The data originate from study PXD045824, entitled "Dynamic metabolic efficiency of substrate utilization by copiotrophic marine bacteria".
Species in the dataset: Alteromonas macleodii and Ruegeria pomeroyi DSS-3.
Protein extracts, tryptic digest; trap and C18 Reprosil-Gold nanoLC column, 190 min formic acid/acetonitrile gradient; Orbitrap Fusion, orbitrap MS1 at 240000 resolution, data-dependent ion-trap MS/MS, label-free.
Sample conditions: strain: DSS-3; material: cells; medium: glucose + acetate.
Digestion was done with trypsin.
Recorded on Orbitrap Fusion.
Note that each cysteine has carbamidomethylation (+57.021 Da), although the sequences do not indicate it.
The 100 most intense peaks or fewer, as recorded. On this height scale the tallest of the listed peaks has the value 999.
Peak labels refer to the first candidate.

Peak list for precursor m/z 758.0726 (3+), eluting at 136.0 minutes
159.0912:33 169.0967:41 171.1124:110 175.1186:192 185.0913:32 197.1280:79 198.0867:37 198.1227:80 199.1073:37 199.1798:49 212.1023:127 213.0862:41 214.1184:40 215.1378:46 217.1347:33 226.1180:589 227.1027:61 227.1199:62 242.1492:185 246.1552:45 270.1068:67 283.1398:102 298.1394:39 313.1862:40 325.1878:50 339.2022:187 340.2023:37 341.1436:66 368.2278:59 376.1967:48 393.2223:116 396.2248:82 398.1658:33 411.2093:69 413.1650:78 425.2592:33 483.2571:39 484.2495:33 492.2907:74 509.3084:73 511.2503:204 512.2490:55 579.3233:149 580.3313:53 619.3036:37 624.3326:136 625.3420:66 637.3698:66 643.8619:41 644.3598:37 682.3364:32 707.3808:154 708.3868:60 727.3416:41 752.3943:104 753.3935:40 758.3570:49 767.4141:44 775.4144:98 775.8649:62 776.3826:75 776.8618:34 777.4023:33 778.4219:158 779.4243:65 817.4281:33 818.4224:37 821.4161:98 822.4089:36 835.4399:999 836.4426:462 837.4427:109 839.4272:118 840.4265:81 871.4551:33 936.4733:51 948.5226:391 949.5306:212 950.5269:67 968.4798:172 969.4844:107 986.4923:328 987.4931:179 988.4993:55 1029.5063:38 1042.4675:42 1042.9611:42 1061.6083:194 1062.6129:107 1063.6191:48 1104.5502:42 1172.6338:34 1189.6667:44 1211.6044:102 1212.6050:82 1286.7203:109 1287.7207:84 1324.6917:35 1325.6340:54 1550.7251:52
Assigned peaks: 171.1124 (int(GL)), 175.1186 (y1), 185.0913 (a2), 198.1227 (int(PQ-CO)), 213.0862 (b2), 226.1180 (int(PQ)), 227.1199 (int(PQ) 13C), 242.1492 (int(IQ)), 246.1552 (y2), 270.1068 (b3), 283.1398 (int(PGAG)), 339.2022 (int(PQL)), 340.2023 (int(PQL) 13C), 341.1436 (b4), 376.1967 (y3-NH3), 393.2223 (y3), 396.2248 (int(PGAGL)), 398.1658 (b5), 483.2571 (a6), 492.2907 (y4), 509.3084 (int(PQLIG)), 511.2503 (b6), 512.2490 (b6 13C), 579.3233 (y5), 580.3313 (y5 13C), 624.3326 (b7), 625.3420 (b7 13C), 643.8619 (y12 2+), 644.3598 (y12 2+ 13C), 707.3808 (y6), 708.3868 (y6 13C), 752.3943 (b8), 753.3935 (b8 13C), 778.4219 (y7), 779.4243 (y7 13C), 817.4281 (y8-H2O), 821.4161 (b9-H2O), 835.4399 (y8), 836.4426 (y8 13C), 837.4427 (y8 13C2), 839.4272 (b9), 840.4265 (b9 13C), 948.5226 (y9), 949.5306 (y9 13C), 950.5269 (y9 13C2), 968.4798 (b10-H2O), 969.4844 (b10-H2O 13C), 986.4923 (b10), 987.4931 (b10 13C), 988.4993 (b10 13C2), 1061.6083 (y10), 1062.6129 (y10 13C), 1063.6191 (y10 13C2), 1172.6338 (y11-NH3), 1189.6667 (y11), 1211.6044 (b12), 1212.6050 (b12 13C), 1286.7203 (y12), 1287.7207 (y12 13C), 1324.6917 (b13)
Best hit: DPGAGLIQSFPQLIGAQSVFAR (prob. 99%)
Modifications: none; Elemental formula: C103H162N28O30; Matched intensity: 80%; Bonds covered: 20 of 21; Precursor neutral mass: 2271.196 Da